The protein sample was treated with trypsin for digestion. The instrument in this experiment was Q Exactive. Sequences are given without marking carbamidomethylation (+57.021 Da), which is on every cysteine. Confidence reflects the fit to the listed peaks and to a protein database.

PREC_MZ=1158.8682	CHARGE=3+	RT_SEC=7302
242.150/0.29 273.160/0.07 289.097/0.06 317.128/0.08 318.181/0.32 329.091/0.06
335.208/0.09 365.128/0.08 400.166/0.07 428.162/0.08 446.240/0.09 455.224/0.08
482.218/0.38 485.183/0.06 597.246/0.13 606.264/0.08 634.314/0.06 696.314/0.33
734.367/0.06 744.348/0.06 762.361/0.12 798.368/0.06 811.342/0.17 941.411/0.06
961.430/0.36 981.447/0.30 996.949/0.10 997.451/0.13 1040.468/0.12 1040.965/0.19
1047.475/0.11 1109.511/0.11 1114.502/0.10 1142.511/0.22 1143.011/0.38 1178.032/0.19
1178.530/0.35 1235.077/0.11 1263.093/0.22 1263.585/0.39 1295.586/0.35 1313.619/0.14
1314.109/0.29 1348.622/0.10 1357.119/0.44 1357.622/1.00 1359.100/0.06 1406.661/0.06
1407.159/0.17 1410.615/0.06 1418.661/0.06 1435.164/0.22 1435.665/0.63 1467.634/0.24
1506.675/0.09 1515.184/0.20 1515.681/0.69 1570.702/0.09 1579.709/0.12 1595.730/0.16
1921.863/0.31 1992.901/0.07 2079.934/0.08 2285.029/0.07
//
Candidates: {"GFLQCGVSTGLAGFSAPNDKGDWQGLDVDFCR": 0.99}
Modified residues: only the fixed ones
Formula: C151H224N42O49S2
Precursor error: +1.7 ppm
Share of listed intensity explained: 79%
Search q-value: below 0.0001
Order not fixed by the main ion series: G1-L3, S8-L11, G13-F14, P17-D19, G25-L26, F30-R32
Labelled peaks:
ion	m/z
internal LQ	242.150
internal QC	289.097
internal CGV	317.128
b(3)	318.181
b(4)	446.240
internal PNDK	455.224
y(3)	482.218
y(4)	597.246
y(5)	696.314
a(7)	734.367
b(7)-H2O	744.348
b(7)	762.361
y(13)²⁺	798.368
y(6)	811.342
y(16)²⁺	961.430
y(8)	981.447
y(17)²⁺	996.949
y(17)²⁺ iso1	997.451
y(18)²⁺	1040.468
y(18)²⁺ iso1	1040.965
y(9)	1109.511
y(20)²⁺	1142.511
y(20)²⁺ iso1	1143.011
y(21)²⁺	1178.032
y(21)²⁺ iso1	1178.530
y(10)	1295.586
y(25)²⁺	1357.119
y(25)²⁺ iso1	1357.622
y(26)²⁺	1406.661
y(26)²⁺ iso1	1407.159
y(11)	1410.615
y(27)²⁺	1435.164
y(27)²⁺ iso1	1435.665
y(12)	1467.634
y(28)-NH3²⁺	1506.675
y(28)²⁺	1515.184
y(28)²⁺ iso1	1515.681
y(13)	1595.730
y(16)	1921.863
y(17)	1992.901
y(18)	2079.934